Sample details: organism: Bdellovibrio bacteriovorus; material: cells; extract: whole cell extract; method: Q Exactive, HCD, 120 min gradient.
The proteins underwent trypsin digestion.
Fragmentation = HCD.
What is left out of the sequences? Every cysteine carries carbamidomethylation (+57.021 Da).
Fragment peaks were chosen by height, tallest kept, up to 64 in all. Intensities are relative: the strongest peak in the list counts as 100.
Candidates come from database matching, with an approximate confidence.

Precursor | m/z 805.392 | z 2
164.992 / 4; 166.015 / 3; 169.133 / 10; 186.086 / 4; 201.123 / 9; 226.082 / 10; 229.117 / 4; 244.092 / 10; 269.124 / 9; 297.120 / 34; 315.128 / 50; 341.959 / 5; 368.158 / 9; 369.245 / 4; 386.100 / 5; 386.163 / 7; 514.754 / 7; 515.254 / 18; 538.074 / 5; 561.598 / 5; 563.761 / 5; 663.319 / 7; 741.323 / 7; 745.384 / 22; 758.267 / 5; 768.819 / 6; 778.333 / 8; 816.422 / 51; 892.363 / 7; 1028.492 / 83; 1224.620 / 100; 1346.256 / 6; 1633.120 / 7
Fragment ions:
  745.38 y7
  816.42 y8
  1028.49 y10
  514.75 y10++
  1224.62 y12
  244.09 b2
  315.13 b3
  386.16 b4
  226.08 b2-H2O
  297.12 b3-H2O
  368.16 b4-H2O
  186.09 int NA
Putative peptide: ENAAPVPDAPLGESSR
Estimated confidence: 90%
Next best: nothing close
Chemical formula: C67H108N20O26 | Calculated mass: 1608.7744 Da | Explained intensity: 73% | Source protein: Uncharacterized protein (Bd0882, Q6MPH2) | Protein's organism: Bdellovibrio bacteriovorus | Precursor neutral mass: 1608.769 Da | Order not shown by the fragments: E1-N2, P5-V6, P7-D8, P10-R16